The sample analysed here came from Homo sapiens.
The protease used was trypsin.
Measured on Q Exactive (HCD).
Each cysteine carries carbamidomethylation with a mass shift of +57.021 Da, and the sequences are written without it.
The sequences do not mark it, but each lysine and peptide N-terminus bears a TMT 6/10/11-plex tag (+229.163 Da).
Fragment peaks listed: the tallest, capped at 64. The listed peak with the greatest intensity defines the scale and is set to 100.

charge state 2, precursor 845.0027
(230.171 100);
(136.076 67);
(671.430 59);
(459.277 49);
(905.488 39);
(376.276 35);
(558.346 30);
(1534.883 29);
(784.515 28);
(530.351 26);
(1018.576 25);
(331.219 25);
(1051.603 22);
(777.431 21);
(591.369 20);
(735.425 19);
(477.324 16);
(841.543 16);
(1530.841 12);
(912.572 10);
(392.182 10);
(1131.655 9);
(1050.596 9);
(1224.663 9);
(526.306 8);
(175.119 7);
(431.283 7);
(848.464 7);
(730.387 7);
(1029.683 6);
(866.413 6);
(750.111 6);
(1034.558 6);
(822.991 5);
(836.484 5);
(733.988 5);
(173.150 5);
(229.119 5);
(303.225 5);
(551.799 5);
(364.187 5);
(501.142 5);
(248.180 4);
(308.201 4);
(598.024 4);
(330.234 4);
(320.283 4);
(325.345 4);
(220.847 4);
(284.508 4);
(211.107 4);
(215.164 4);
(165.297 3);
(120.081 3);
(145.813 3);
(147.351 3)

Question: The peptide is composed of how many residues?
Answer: 12 residues long.

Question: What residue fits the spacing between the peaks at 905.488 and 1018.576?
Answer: Gap 113.088: leucine or isoleucine (L/I), residue mass 113.084.

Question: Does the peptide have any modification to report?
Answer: None to report.

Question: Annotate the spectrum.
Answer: {"y1": 376.276, "y2": 477.324, "y3": 591.369, "y5": 777.431, "y6": 848.464, "y7": 905.488, "y8": 1018.576, "y9": 1131.655, "b1": 331.219, "b2": 459.277, "b3": 558.346, "b4": 671.430, "b5": 784.515, "b6": 841.543, "b7": 912.572, "a1": 303.225, "a2": 431.283, "a3": 530.351, "prec-NH3 2+": 836.484, "tag ion": 230.171}

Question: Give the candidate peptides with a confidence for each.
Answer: {"TQVLLGAGENTK": "firm"}

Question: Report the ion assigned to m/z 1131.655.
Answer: It is y9 at m/z 1131.655: the last 9 residues (LLGAGENTK), charge 1+.

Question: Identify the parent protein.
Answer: Plasma protease C1 inhibitor (SERPING1, P05155), residues 179 to 190.